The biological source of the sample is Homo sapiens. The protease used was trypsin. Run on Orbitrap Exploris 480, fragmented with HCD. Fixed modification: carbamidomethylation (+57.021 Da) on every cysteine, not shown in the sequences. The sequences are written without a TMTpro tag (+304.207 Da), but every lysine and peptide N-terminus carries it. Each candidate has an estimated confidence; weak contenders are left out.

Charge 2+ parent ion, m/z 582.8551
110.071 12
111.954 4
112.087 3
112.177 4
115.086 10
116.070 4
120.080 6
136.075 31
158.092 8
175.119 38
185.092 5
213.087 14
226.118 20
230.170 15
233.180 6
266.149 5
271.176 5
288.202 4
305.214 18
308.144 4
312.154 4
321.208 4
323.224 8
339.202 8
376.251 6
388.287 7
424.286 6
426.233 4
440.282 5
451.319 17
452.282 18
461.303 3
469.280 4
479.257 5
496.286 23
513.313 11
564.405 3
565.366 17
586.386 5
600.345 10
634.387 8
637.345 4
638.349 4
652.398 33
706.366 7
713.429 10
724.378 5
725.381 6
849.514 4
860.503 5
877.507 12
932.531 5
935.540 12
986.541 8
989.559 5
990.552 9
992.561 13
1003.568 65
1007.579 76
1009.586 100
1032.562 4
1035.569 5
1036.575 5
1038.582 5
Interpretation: FISPQLR (high, 95%)
Error: -2.6 ppm
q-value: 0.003
Protein: Anthrax toxin receptor 1 (ANTXR1, Q9H6X2)
Protein positions: 73-79
Marked peaks:
110.071 12 unassigned
111.954 4 unassigned
112.087 3 imm(R-NH3)
112.177 4 unassigned
115.086 10 unassigned
116.070 4 unassigned
120.080 6 imm(F)
136.075 31 unassigned
158.092 8 y1-NH3
175.119 38 y1
185.092 5 unassigned
213.087 14 unassigned
226.118 20 unassigned
230.170 15 unassigned
233.180 6 unassigned
266.149 5 unassigned
271.176 5 y2-NH3
288.202 4 y2
305.214 18 tag ion
308.144 4 unassigned
312.154 4 unassigned
321.208 4 unassigned
323.224 8 unassigned
339.202 8 PQL internal
376.251 6 unassigned
388.287 7 unassigned
424.286 6 a1
426.233 4 ISPQ internal
440.282 5 unassigned
451.319 17 unassigned
452.282 18 b1
461.303 3 unassigned
469.280 4 unassigned
479.257 5 unassigned
496.286 23 y4-NH3
513.313 11 y4
564.405 3 unassigned
565.366 17 b2
586.386 5 unassigned
600.345 10 y5
634.387 8 b3-H2O
637.345 4 unassigned
638.349 4 unassigned
652.398 33 b3
706.366 7 unassigned
713.429 10 y6
724.378 5 unassigned
725.381 6 unassigned
849.514 4 a5
860.503 5 unassigned
877.507 12 b5
932.531 5 unassigned
935.540 12 unassigned
986.541 8 unassigned
989.559 5 unassigned
990.552 9 unassigned
992.561 13 unassigned
1003.568 65 unassigned
1007.579 76 unassigned
1009.586 100 unassigned
1032.562 4 unassigned
1035.569 5 unassigned
1036.575 5 unassigned
1038.582 5 unassigned